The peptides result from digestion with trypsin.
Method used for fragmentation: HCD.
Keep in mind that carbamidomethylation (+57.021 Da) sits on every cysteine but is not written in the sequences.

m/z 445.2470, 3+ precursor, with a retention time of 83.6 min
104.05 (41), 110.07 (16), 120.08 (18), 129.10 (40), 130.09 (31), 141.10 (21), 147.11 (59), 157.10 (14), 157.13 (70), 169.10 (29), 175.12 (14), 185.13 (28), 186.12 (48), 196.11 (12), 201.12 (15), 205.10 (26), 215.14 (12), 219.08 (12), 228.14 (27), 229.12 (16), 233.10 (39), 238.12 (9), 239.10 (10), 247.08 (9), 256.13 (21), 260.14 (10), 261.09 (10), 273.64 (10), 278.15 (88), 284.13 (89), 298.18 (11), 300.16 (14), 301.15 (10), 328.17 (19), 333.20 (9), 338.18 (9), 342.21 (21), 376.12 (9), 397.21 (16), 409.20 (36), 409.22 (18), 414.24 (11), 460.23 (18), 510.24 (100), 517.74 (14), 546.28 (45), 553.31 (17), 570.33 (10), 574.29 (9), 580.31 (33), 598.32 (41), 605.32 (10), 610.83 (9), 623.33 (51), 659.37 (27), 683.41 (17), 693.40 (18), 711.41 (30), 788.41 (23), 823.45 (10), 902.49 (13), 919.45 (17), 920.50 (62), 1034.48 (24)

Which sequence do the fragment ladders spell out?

A neutral mass of 1332.719 Da follows from the precursor at m/z 445.2470 with charge 3+.

From the C-terminus, the y series, with water plus one proton (19.018) as its origin:
y1 147.11: +128.09 = K
y2 278.15: +131.04 = M
y3 409.20: +131.05 = M
y4 510.24: +101.04 = T
y5 623.33: +113.09 = L/I
y7 823.45: +200.12 = maybe L/I + S, or T + V; order not shown
y8 920.50: +97.05 = P
Last y ion to MH+: 413.23 = a gap (residues unknown)

Reading from the N-terminal end, the b series starts at a proton (1.007):
b? 157.10: +156.09 = maybe R, or G + V; order not shown
b? 414.24: +257.14 = maybe E + K, or R + T; order not shown
b? 598.32: +184.08 = maybe P + S; order not shown
b? 711.41: +113.09 = L/I

Across the two ladders, b 598.32 to the complement of y 823.45: 87.04 = S

Together the steps give (156.09 Da)(257.14 Da)PSLLTMMK, with each open stretch written as its mass. Each L may be isoleucine.

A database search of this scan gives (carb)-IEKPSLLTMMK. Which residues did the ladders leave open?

156.09 Da is (carb)-I, whose residues add up to 156.090.
257.14 Da is EK, whose residues add up to 257.138.
Calculated mass 1332.715 Da; observed 1332.719 Da.

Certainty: 99%
Fragment matches:
immonium M: 104.05
a1: 129.10
y1-NH3: 130.09
y1: 147.11
b1: 157.10
SL internal: 201.12
y3(2+): 205.10
LT internal: 215.14
TM internal: 233.10
y2-H2O: 260.14
y2: 278.15
PSL internal: 298.18
b3-NH3: 397.21
y3: 409.20
b3: 414.24
y4: 510.24
a5: 570.33
b5-H2O: 580.31
b5: 598.32
y5-H2O: 605.32
y5: 623.33
a6: 683.41
b6-H2O: 693.40
b6: 711.41
y7: 823.45
y8-H2O: 902.49
y8: 920.50